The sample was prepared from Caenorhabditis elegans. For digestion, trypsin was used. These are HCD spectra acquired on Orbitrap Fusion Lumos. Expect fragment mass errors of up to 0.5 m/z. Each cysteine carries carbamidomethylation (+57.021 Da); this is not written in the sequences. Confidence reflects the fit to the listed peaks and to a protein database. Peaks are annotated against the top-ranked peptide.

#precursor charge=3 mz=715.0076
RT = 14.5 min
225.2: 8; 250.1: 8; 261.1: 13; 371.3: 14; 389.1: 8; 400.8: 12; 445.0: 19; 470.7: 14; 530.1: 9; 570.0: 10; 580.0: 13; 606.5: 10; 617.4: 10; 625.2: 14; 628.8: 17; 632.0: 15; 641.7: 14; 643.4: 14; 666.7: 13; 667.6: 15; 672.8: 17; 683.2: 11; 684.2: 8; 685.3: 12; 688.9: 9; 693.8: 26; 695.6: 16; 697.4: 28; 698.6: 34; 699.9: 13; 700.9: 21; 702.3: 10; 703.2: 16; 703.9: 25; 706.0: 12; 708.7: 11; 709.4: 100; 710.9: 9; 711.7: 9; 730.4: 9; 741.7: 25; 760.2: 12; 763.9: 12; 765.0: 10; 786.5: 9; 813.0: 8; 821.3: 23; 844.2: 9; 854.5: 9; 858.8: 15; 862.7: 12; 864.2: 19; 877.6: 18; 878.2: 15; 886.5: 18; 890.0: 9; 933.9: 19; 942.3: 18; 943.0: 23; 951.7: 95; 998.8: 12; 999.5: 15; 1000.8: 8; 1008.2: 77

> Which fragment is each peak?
{"y2 +NK": 261.1, "y3 +Q": 389.1, "y6 +GNH": 697.4, "y11++": 643.4, "y13++ +LQ": 763.9, "y14++ +D": 821.3, "y16++ +ME": 951.7, "y17++ +L": 1008.2, "b5": 617.4, "b6 +L": 730.4, "b15++": 878.2, "b2-NH3": 225.2, "precursor-H2O+++": 709.4}

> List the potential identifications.
KLMEDLQSEEDKGNHQNK 0.99

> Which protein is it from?
Myosin-4 (unc-54, P02566), residues 1014 to 1031.

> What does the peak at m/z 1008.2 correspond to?
At m/z 1008.2: y17++, corresponding to the last 17 residues (LMEDLQSEEDKGNHQNK), charge 2+.

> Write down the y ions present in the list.
y2, y3, y6, y11, y13, y14, y16 and y17.